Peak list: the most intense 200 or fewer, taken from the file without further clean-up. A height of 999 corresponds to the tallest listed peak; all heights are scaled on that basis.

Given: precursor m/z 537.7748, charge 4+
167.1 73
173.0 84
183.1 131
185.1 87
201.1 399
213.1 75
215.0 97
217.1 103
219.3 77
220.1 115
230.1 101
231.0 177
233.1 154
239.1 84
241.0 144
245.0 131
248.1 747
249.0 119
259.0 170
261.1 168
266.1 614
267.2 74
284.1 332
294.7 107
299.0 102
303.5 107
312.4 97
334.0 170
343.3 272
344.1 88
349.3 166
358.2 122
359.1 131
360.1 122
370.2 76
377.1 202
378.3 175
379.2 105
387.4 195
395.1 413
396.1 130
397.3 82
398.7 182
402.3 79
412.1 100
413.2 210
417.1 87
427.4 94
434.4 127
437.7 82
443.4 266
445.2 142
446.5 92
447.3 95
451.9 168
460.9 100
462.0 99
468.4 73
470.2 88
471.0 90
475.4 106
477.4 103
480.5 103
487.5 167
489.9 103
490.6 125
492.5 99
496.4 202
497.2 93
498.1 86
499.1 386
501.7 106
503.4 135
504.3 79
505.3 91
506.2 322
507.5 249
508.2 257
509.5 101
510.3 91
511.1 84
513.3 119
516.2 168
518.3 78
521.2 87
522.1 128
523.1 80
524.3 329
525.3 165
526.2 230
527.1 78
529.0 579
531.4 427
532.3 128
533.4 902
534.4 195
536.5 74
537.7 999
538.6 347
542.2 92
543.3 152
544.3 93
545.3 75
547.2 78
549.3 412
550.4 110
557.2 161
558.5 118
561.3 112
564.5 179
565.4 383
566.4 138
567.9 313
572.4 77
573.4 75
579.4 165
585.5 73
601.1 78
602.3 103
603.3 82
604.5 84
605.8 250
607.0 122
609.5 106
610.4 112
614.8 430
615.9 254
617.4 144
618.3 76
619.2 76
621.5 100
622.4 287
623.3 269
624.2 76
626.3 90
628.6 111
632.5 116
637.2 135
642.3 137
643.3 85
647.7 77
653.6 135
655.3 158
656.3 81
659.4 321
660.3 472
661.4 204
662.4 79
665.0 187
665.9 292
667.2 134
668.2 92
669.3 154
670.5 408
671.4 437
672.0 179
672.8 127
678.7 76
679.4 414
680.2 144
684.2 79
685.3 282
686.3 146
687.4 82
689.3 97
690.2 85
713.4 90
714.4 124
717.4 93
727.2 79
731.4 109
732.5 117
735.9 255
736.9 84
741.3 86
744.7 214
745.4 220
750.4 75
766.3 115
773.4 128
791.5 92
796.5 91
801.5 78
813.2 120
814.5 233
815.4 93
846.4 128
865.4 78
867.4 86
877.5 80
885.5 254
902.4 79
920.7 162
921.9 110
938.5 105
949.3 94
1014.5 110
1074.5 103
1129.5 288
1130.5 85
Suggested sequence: K(+8.01)EEEK(+8.01)MEVDEAEK(+8.01)K(+8.01)EEK(+8.01)
How sure: 99%
Mods: a heavy SILAC label on K1, a heavy SILAC label on K5, a heavy SILAC label on K13, a heavy SILAC label on K14 and a heavy SILAC label on K17 | Theoretical neutral mass: 2147.0701 Da | Error: +0.0 ppm | Bonds covered: 15 of 16 | Protein's organism: Homo sapiens | Measured neutral mass: 2147.070 Da | Residues the ladder does not order: E16-K17
Interpreted peaks: 248.1 = b2-18, 266.1 = b2, 284.1 = y2, 343.3 = y5^2, 395.1 = b3, 396.1 = b3 isotope, 413.2 = y3, 524.3 = b4, 533.4 = precursor-18^4, 549.3 = y4, 550.4 = y4 isotope, 565.4 = y9^2, 567.9 = b9^2, 614.8 = y10^2, 642.3 = b5-18, 660.3 = b5, 661.4 = b5 isotope, 671.4 = y16^3, 679.4 = y11^2, 685.3 = y5, 686.3 = y5 isotope, 773.4 = b6-18, 814.5 = y6, 815.4 = y6 isotope, 877.5 = y14^2, 885.5 = y7, 902.4 = b7-18, 1014.5 = y8, 1129.5 = y9, 1130.5 = y9 isotope

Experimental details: Sample origin: Homo sapiens. Source instrument: Orbitrap Fusion. Fragment tolerance: 0.5 m/z.